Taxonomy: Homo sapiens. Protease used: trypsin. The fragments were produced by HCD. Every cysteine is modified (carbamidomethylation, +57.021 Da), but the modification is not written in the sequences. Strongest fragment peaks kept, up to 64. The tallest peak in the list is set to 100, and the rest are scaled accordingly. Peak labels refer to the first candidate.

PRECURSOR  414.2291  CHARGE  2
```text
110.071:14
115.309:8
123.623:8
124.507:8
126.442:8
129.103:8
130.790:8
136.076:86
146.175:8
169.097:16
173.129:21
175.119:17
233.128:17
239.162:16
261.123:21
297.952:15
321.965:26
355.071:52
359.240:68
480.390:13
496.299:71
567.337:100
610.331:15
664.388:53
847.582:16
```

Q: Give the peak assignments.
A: y_1 +R at 175.119 | y_3 +LA at 359.240 | y_4 +H at 496.299 | y_5 +A at 567.337 | y_6 +P at 664.388 | b_2 +YP at 261.123 | a_2 at 233.128 | internal PA at 169.097 | immonium H at 110.071 | immonium Y at 136.076

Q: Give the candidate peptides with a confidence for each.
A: YPAHLAR (very high)

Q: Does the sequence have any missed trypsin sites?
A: Zero.

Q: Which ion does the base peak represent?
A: That peak, m/z 567.337, is y_5: the last 5 residues (AHLAR), charge 1+.

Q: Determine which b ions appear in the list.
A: b2.

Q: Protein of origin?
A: dCTP pyrophosphatase 1 (DCTPP1, Q9H773), residues 129 to 135.